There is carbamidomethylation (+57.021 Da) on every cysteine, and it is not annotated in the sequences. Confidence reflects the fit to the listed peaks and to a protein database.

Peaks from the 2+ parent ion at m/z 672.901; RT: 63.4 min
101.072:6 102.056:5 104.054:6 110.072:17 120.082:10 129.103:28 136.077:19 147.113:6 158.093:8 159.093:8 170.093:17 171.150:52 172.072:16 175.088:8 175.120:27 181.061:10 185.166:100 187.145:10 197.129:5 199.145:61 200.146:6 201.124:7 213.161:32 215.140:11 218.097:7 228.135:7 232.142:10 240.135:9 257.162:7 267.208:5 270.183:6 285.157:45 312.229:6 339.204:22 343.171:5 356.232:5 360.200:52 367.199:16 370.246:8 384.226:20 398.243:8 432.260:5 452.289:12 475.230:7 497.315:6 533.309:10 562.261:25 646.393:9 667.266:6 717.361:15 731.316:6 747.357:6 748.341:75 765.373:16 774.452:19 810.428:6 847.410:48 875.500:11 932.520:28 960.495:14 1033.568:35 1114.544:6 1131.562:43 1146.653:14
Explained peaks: 175.12: y1 | 232.14: y2 | 432.26: y4 | 533.31: y5 | 646.39: y6 | 774.45: y8 | 875.50: y9 | 932.52: y10 | 1033.57: y11 | 1146.65: y12 | 199.15: b2 | 312.23: b3 | 158.09: y1-NH3 | 452.29: b5-H2O | 171.15: a2 | 200.15: b2 13C
Interpretation: VVITGTGAITSLGR (confident)
Modified residues: none
Chemical formula: C58H105N17O19
Monoisotopic mass: 1343.7773 Da
Intensity explained: 28%
Bonds covered: 10 of 13
From protein: 3-oxoacyl-[acyl-carrier-protein] synthase 2 (fabF, Q1PYH6)
Position in protein: 7-20
Precursor neutral mass: 1343.787 Da

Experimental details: The study covers Candidatus Kuenenia stuttgartensis and Candidatus Brocadia sapporoensis. Conditions of this sample: material: enrichment culture biomass. Digestion was done with trypsin. Acquisition details: instrument Q Exactive, fragmentation HCD.